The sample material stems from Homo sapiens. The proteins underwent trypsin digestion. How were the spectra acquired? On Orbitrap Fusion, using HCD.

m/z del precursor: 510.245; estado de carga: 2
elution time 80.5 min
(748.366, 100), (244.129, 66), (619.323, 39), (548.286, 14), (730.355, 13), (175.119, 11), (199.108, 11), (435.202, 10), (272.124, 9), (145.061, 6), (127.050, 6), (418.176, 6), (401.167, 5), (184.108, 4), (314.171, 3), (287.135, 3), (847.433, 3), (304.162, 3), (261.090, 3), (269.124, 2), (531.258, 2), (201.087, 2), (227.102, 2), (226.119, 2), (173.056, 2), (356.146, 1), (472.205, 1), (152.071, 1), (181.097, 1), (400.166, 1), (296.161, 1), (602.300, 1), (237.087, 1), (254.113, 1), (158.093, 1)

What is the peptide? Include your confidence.
[Carbamidomethyl]-DVEALMER
Probability correct: 0.85

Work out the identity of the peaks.
748.366 (y6), 244.129 (a2), 619.323 (y5), 548.286 (y4), 730.355 (y6-H2O), 175.119 (y1), 435.202 (y3), 272.124 (b2), 145.061 (a1), 418.176 (y3-NH3), 401.167 (b3), 314.171 (internal EAL), 287.135 (y2-NH3), 847.433 (y7), 304.162 (y2), 261.090 (internal ME), 531.258 (y4-NH3), 201.087 (internal EA), 173.056 (b1), 472.205 (b4), 296.161 (internal EAL-H2O), 602.300 (y5-NH3), 254.113 (b2-H2O), 158.093 (y1-NH3)

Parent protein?
Sestrin-2 (SESN2, P58004), residues 257 to 264.

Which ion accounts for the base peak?
The signal at m/z 748.366 is annotated y6: the last 6 residues (EALMER), charge 1+.